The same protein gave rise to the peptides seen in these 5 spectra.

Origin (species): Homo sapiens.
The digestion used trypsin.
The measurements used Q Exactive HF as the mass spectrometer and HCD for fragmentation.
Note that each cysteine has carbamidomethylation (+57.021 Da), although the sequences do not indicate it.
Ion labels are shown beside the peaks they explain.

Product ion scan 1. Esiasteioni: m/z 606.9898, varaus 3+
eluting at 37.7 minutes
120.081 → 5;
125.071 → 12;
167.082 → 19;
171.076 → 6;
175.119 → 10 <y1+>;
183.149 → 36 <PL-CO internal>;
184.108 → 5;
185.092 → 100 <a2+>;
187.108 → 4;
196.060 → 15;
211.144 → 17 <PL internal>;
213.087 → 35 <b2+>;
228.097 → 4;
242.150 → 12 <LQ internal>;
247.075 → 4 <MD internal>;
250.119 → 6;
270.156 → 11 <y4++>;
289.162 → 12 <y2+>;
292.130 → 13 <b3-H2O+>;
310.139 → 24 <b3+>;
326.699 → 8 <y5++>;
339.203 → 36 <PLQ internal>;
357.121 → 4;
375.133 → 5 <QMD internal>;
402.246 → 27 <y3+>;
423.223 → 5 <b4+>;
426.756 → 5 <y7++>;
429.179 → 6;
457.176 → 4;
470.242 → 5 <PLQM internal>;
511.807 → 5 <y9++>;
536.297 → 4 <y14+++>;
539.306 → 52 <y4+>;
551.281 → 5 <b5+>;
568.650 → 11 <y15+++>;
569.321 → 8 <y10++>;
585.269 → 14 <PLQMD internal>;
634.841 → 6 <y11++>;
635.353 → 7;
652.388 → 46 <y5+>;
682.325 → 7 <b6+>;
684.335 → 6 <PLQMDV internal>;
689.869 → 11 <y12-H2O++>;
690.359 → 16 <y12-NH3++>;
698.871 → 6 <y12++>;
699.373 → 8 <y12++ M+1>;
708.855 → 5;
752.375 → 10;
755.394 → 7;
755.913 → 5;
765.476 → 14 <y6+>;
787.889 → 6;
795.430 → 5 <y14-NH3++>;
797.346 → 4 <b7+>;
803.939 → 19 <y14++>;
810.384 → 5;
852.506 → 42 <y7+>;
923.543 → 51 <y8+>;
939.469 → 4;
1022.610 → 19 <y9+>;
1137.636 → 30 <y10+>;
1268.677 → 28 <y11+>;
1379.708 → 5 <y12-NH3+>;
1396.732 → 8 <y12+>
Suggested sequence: DPPLQMDVASILHLNR
How sure: near certain

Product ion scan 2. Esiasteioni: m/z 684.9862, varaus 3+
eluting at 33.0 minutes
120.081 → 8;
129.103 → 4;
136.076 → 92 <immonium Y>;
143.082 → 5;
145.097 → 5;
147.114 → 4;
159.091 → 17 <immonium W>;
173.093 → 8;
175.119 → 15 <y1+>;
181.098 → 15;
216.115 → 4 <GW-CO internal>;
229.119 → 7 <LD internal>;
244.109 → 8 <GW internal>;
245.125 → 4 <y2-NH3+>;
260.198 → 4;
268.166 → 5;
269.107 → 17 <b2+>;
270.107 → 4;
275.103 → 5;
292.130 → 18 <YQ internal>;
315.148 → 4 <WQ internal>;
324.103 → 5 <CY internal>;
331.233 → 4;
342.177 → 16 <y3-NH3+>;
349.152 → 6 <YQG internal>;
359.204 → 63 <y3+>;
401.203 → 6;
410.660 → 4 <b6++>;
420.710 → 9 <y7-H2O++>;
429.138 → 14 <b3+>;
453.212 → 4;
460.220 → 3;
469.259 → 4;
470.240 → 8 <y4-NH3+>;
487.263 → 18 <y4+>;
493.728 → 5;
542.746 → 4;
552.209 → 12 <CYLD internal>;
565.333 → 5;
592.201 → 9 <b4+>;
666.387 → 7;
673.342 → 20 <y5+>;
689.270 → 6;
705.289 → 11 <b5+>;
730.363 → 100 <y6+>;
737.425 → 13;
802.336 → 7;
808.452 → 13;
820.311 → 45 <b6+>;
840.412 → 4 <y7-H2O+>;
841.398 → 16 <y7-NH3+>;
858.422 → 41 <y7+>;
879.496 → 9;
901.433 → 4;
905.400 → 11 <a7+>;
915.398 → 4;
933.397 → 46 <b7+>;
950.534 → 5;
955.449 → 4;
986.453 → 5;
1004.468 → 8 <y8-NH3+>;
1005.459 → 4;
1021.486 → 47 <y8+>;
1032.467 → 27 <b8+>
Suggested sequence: MHCYLDLVYQGWQPSR
How sure: near certain

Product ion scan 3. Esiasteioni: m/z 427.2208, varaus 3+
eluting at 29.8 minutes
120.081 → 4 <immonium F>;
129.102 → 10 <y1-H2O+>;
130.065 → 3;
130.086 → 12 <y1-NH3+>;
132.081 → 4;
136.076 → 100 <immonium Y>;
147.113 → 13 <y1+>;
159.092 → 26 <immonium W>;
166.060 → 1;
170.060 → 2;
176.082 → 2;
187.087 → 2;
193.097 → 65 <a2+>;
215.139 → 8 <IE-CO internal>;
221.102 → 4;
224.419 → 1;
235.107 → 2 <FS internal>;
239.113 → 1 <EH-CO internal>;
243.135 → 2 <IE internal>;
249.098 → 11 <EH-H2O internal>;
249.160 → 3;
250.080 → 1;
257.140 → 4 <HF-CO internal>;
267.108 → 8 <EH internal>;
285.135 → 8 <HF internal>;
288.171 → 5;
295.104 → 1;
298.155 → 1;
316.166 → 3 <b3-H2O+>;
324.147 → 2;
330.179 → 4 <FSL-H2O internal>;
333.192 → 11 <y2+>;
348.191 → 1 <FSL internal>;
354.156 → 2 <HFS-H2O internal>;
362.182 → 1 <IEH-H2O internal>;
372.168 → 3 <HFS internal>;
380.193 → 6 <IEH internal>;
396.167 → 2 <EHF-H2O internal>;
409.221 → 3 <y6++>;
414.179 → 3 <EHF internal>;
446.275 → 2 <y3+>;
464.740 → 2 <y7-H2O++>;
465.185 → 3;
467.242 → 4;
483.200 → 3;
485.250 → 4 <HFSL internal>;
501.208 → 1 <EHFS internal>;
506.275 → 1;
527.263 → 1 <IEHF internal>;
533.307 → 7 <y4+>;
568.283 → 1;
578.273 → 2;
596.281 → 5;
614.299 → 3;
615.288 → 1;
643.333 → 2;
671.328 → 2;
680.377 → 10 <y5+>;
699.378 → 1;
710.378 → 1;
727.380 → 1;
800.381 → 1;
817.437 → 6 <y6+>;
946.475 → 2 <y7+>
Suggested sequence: GYIEHFSLWK
How sure: near certain

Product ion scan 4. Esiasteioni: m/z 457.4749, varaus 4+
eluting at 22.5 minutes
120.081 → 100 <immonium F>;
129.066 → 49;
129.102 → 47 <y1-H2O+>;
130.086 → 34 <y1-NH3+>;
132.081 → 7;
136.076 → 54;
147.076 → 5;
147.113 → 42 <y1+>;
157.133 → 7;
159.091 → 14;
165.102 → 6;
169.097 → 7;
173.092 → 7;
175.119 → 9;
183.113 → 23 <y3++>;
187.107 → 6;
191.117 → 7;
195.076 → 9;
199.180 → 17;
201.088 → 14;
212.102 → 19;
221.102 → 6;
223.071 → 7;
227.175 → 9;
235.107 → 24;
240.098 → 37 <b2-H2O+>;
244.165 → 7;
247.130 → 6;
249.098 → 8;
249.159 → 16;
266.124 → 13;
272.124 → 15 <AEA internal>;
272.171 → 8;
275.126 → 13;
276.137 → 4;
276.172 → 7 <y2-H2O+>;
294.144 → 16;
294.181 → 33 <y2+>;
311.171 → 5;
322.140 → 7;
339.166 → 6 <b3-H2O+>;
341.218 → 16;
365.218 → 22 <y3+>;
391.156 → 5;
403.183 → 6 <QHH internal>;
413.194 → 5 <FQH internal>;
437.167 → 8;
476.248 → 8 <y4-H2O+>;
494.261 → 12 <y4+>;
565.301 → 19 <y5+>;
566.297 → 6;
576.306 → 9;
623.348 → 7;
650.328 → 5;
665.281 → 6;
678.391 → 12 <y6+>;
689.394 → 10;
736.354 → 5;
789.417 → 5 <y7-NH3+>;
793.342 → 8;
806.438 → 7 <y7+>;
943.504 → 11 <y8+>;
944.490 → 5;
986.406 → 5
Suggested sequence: EQVDFQHHQLAEAFK
How sure: near certain

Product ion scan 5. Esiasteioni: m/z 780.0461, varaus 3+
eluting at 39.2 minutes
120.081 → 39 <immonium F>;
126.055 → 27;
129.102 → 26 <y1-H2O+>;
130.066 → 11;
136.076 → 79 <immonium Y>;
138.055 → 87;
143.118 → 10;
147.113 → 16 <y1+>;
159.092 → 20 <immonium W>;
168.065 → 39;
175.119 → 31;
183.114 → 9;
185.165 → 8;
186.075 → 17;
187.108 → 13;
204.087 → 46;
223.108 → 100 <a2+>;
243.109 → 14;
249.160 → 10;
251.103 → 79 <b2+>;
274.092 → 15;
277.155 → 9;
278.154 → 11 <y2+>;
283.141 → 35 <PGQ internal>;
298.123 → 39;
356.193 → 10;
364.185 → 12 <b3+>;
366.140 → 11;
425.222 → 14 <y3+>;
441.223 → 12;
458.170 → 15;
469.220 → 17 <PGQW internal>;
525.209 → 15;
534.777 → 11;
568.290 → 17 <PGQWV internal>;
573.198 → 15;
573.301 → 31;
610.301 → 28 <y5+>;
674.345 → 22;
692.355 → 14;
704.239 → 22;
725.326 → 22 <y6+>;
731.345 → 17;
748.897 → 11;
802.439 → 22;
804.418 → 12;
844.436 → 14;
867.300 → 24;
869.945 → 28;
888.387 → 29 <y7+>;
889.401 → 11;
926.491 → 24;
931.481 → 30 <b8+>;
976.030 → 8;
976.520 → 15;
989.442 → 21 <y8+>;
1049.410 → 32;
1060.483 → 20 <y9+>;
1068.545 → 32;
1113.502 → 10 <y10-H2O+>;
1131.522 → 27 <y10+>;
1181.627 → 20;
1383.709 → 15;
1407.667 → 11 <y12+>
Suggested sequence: SYLPGQWVYLAATYDGQFMK
How sure: near certain

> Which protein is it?
Pappalysin-1 (PAPPA, Q13219).